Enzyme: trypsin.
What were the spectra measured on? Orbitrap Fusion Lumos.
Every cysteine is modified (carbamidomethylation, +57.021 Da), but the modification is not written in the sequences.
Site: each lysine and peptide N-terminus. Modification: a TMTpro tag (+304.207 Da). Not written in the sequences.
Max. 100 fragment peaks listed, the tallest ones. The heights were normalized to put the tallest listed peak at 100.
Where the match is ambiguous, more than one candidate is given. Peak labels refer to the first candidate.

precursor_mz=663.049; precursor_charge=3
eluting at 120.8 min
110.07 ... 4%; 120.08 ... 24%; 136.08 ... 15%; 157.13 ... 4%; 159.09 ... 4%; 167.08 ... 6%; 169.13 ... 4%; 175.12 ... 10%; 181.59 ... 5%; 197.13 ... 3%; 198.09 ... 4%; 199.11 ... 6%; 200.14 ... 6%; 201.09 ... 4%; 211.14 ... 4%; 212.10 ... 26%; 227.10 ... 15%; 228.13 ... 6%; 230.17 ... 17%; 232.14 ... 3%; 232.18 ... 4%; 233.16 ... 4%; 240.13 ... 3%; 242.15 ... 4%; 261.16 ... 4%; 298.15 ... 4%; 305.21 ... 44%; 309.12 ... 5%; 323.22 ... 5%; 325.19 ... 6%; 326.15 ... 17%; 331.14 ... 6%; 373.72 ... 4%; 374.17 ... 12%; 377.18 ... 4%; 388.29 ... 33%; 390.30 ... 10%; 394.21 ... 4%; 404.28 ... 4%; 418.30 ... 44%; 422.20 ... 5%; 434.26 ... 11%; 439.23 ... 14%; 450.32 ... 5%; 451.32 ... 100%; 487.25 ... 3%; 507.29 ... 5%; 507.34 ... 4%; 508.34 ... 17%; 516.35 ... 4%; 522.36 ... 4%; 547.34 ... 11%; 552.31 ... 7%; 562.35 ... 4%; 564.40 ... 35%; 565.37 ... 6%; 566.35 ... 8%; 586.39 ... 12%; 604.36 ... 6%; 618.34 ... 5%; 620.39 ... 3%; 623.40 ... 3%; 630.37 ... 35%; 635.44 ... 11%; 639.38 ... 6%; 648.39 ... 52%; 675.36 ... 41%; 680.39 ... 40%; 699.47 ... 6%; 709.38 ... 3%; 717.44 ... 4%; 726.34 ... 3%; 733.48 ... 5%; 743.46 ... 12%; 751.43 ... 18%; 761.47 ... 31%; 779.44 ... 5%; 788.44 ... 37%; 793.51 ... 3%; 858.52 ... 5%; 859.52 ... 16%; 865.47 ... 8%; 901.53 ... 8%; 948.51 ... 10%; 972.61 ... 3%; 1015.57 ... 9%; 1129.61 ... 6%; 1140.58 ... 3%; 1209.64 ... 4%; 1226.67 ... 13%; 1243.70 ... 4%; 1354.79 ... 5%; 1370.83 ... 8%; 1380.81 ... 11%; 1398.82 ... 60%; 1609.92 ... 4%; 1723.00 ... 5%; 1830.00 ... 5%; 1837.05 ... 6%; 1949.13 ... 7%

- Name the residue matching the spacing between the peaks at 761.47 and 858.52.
  The peaks are 97.05 apart, matching proline (P) with residue mass 97.05.

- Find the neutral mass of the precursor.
  That works out to 1986.125 Da: (m/z − 1.00728) × 3.

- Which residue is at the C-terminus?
  Arginine [R].

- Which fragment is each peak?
  y1 = 175.12 | y2 = 232.14 | tag ion = 305.21 | internal-IPN = 325.19 | internal-PNN = 326.15 | internal-IGC = 331.14 | b1 = 434.26 | internal-IPNN = 439.23 | b2 = 547.34 | internal-PNNLI = 552.31 | y5 = 618.34 | a3 = 620.39 | b3-H2O = 630.37 | b3 = 648.39 | y6 = 675.36 | a4 = 733.48 | b4-H2O = 743.46 | b4 = 761.47 | y7 = 788.44 | b5 = 858.52 | y8 = 901.53 | y9 = 1015.57 | y10 = 1129.61 | y11-NH3 = 1209.64 | y11 = 1226.67

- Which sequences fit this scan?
  ELTIPNNLIGCIIGR
Match confidence: very strong, 99%
Close rivals: nothing close

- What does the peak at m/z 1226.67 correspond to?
  Ion y11 is the peak at m/z 1226.67: the last 11 residues (PNNLIGCIIGR), charge 1+.